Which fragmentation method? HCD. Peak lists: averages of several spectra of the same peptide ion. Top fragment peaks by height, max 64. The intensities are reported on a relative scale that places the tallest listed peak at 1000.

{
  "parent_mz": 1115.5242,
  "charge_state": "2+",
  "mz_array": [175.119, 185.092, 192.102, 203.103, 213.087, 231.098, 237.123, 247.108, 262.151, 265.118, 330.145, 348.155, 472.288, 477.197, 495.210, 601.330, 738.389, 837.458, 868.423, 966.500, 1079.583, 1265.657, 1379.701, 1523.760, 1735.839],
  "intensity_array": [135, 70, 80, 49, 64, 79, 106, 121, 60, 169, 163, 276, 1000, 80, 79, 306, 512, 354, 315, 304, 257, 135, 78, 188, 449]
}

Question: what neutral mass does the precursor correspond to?
Neutral mass = 2 × (m/z − 1.00728) = 2229.034 Da.

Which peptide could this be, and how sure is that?
YTTEPDGSNWLEVHEPLSR (99%)

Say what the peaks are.
175.119 y1, 185.092 internal PD-CO, 203.103 internal TT, 213.087 internal PD, 231.098 internal TE, 237.123 a2, 247.108 b2-H2O, 262.151 y2, 265.118 b2, 348.155 b3-H2O, 472.288 y4, 477.197 b4-H2O, 495.210 b4, 601.330 y5, 738.389 y6, 837.458 y7, 868.423 y15^2, 966.500 y8, 1079.583 y9, 1265.657 y10, 1379.701 y11, 1523.760 y13, 1735.839 y15